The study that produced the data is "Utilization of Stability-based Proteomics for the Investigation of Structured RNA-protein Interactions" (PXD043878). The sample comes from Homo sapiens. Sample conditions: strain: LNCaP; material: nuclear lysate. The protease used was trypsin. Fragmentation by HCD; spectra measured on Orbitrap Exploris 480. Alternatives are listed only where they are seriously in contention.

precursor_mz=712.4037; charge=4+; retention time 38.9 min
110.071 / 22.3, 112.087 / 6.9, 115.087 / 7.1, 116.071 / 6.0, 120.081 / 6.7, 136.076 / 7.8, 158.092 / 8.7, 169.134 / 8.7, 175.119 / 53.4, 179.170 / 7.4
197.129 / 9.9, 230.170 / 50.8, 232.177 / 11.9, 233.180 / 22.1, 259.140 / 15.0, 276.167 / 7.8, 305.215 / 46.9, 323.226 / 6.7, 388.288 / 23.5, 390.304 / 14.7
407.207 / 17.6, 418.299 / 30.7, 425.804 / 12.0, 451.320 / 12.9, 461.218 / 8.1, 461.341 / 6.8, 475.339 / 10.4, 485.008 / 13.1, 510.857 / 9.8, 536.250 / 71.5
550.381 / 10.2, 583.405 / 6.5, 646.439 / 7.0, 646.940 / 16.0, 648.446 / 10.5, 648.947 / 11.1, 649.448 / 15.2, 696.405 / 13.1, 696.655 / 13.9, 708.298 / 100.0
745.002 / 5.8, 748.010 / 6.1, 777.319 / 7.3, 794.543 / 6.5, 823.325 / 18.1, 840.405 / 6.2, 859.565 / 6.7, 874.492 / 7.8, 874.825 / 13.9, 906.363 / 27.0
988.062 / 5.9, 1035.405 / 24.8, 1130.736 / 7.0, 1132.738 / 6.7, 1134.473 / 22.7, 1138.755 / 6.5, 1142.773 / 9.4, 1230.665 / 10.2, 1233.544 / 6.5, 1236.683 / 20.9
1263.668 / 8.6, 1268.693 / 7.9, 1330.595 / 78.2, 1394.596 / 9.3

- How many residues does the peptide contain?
  Residues: 17.

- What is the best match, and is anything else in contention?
  (+304.21)-IK(+304.21)VAK(+304.21)PVVEM(+15.99)DGDEMTR
Certainty: confident, 99%
Lower-ranked matches: n/a

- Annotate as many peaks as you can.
  - 112.09: imm R-NH3
- 158.09: y1-NH3+
- 175.12: y1+
- 259.14: y2-NH3+
- 276.17: y2+
- 305.22: whole tag
- 390.30: a1+
- 407.21: y3+
- 418.30: b1+
- 425.80: b2++
- 475.34: b3++
- 485.01: b5+++
- 510.86: b4++
- 536.25: y4+
- 550.38: b7+++
- 583.41: b8+++
- 696.41: precursor-CH4SO++++
- 696.66: precursor-CH4SO++++ isotope
- 708.30: y6+
- 823.33: y7+
- 906.36: y8-CH4SO+
- 1035.41: y9-CH4SO+
- 1134.47: y10-CH4SO+
- 1233.54: y11-CH4SO+
- 1330.60: y12-CH4SO+
- 1394.60: y12+

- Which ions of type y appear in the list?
  y1, y2, y3, y4, y6, y7 and y12.

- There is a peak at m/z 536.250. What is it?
  m/z: 536.250 | Ion: y4+ | Description: the last 4 residues (EMTR), charge 1+